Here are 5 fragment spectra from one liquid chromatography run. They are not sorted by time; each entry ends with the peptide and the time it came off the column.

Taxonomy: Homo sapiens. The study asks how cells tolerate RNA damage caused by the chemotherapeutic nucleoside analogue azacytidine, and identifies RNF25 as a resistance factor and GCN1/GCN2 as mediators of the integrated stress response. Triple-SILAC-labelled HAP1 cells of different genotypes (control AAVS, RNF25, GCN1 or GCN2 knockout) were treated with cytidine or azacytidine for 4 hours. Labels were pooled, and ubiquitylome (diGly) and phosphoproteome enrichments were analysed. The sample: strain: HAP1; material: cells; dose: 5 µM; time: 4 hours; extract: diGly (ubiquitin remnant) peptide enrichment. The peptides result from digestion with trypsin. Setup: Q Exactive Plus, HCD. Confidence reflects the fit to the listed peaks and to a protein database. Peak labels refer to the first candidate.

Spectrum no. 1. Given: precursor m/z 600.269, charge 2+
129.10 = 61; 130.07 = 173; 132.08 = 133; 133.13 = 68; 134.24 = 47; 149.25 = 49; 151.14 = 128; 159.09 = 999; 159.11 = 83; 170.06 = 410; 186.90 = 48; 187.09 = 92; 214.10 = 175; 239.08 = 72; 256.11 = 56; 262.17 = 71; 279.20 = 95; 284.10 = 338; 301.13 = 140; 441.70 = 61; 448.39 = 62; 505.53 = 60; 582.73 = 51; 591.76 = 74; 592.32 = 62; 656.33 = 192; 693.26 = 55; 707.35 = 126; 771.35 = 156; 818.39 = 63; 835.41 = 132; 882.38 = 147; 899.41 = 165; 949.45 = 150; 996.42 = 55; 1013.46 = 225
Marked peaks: 133.13 -> y1-H2O; 151.14 -> y1; 159.09 -> W immonium; 262.17 -> y2-NH3; 279.20 -> y2; 284.10 -> b2-NH3; 301.13 -> b2; 591.76 -> prec-NH3 2+; 592.32 -> y5-CH4SO; 656.33 -> y5; 707.35 -> y6-CH4SO; 771.35 -> y6; 835.41 -> y7-CH4SO; 882.38 -> y7-NH3; 899.41 -> y7; 949.45 -> y8-CH4SO; 996.42 -> y8-NH3
Possible peptides:
* WNQDTM(ox)EQK(+4) - 99%
Eluted at 18.8 min

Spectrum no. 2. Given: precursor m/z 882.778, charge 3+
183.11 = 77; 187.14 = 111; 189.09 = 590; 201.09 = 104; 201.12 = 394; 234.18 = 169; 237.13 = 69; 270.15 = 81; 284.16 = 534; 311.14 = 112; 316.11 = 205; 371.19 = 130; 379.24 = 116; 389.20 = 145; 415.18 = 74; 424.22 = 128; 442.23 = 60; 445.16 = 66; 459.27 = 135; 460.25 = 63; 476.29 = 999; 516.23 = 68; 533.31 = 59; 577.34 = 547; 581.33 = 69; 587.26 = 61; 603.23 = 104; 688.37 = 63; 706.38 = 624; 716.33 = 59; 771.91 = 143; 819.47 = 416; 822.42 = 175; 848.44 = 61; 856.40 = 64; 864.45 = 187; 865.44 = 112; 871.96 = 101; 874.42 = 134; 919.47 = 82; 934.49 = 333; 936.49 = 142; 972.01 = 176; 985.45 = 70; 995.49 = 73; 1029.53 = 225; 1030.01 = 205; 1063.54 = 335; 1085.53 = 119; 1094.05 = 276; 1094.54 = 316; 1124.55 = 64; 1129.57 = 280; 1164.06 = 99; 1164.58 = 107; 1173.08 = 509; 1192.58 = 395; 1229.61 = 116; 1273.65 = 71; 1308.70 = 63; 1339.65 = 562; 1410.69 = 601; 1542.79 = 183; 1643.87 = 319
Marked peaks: 183.11 -> int(SL-H2O); 189.09 -> b2; 201.09 -> int(AE); 201.12 -> int(SL); 234.18 -> int(TK(+4)); 284.16 -> b3-H2O; 316.11 -> int(AED); 371.19 -> b4-H2O; 379.24 -> y3; 389.20 -> b4; 415.18 -> int(DAEV); 442.23 -> b5-H2O; 445.16 -> int(EDAE); 459.27 -> y4-NH3; 460.25 -> b5; 476.29 -> y4; 577.34 -> y5; 688.37 -> y6-H2O; 706.38 -> y6; 771.91 -> y13 2+; 819.47 -> y7; 822.42 -> y14 2+; 871.96 -> y15 2+; 934.49 -> y8; 936.49 -> y16 2+; 972.01 -> y17 2+; 985.45 -> b10-H2O; 1029.53 -> y18 2+; 1063.54 -> y9; 1085.53 -> y19-NH3 2+; 1094.05 -> y19 2+; 1129.57 -> y20 2+; 1164.06 -> y21-H2O 2+; 1164.58 -> y21-NH3 2+; 1173.08 -> y21 2+; 1192.58 -> y10; 1229.61 -> y22 2+; 1339.65 -> y11; 1410.69 -> y12; 1542.79 -> y13; 1643.87 -> y14
Possible peptides:
* TSLSAEDAEVTK(+4)AFEEDIETPPTR(+6) - 99%
Eluted at 65.6 min

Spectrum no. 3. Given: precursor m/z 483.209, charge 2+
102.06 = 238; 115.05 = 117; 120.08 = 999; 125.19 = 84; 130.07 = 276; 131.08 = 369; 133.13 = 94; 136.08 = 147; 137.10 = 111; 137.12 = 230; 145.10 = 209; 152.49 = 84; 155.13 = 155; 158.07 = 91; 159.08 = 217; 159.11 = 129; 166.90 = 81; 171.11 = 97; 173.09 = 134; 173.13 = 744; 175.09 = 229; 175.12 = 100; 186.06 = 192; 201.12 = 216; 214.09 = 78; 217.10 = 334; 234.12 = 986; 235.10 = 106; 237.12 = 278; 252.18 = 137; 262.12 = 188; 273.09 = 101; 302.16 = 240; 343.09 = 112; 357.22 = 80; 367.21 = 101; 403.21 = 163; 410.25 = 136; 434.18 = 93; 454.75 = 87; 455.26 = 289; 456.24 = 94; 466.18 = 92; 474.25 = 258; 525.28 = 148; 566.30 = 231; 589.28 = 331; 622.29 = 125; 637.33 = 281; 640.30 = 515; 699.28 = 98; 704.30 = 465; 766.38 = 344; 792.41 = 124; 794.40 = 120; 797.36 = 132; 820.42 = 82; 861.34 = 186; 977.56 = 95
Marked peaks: 120.08 -> F immonium; 137.12 -> y1-H2O; 155.13 -> y1; 234.12 -> a2; 262.12 -> b2; 302.16 -> y2; 403.21 -> y3; 456.24 -> y4-H2O; 474.25 -> y4; 525.28 -> y5-CH4SO; 589.28 -> y5; 640.30 -> y6-CH4SO; 704.30 -> y6
Possible peptides:
* NFDDATM(ox)K(+8) - 99%
Eluted at 20.6 min

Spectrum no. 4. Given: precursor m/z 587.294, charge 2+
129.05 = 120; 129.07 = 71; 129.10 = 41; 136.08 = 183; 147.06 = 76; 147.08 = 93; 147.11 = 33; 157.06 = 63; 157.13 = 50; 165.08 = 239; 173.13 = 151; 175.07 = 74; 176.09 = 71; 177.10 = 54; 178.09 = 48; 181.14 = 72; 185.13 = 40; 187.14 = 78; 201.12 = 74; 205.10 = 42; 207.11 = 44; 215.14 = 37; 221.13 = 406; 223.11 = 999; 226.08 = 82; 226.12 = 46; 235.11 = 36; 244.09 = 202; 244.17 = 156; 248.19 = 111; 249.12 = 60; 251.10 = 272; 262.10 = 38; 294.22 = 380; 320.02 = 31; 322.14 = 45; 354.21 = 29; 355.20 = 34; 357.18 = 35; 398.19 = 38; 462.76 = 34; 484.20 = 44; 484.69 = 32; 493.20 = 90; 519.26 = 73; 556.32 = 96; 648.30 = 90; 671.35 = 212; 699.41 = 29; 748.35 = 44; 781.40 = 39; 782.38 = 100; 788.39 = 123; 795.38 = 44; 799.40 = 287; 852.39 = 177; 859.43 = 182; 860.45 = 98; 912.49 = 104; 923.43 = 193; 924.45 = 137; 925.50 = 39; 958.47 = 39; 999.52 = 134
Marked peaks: 147.08 -> a2; 157.06 -> b2-H2O; 175.07 -> b2; 181.14 -> y1; 244.09 -> b3-H2O; 262.10 -> b3; 294.22 -> y2; 357.18 -> b4-H2O; 556.32 -> y4; 671.35 -> y5; 781.40 -> y6-H2O; 782.38 -> y6-NH3; 799.40 -> y6; 912.49 -> y7; 999.52 -> y8
Possible peptides:
* SSSLQDFDIR(+6) - 99%
Eluted at 48.6 min

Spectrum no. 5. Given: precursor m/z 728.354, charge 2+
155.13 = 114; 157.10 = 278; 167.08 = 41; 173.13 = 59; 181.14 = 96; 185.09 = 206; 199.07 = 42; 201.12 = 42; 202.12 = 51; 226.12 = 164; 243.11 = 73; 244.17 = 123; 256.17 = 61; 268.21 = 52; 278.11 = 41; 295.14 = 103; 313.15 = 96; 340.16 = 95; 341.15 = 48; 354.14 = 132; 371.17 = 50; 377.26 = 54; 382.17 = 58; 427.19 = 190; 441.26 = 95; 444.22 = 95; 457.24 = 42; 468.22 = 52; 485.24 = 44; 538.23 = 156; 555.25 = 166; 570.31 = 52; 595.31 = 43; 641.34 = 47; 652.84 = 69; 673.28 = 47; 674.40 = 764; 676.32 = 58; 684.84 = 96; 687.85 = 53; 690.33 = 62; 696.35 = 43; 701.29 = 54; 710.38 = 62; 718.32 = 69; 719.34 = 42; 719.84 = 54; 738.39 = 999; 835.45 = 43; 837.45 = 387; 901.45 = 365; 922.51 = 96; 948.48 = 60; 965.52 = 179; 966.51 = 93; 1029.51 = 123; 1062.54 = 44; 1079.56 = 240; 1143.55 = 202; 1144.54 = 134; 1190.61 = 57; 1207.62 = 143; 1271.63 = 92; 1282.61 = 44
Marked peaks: 157.10 -> a2; 167.08 -> b2-H2O; 181.14 -> y1; 185.09 -> b2; 226.12 -> int(PQ); 243.11 -> int(QN); 295.14 -> b3-H2O; 313.15 -> b3; 340.16 -> int(PQN); 371.17 -> int(QNQ); 377.26 -> y3-CH4SO; 427.19 -> b4; 441.26 -> y3; 468.22 -> int(PQNQ); 538.23 -> b5-NH3; 555.25 -> b5; 570.31 -> y4; 641.34 -> y5; 652.84 -> y11-CH4SO 2+; 674.40 -> y6-CH4SO; 676.32 -> y11-NH3 2+; 684.84 -> y11 2+; 690.33 -> a6; 701.29 -> b6-NH3; 718.32 -> b6; 719.84 -> prec-NH3 2+; 738.39 -> y6; 837.45 -> y7-CH4SO; 901.45 -> y7; 965.52 -> y8-CH4SO; 1029.51 -> y8; 1079.56 -> y9-CH4SO; 1143.55 -> y9; 1207.62 -> y10-CH4SO; 1271.63 -> y10
Possible peptides:
* SPQNQYPAELM(ox)R(+6) - 99%
Eluted at 35.5 min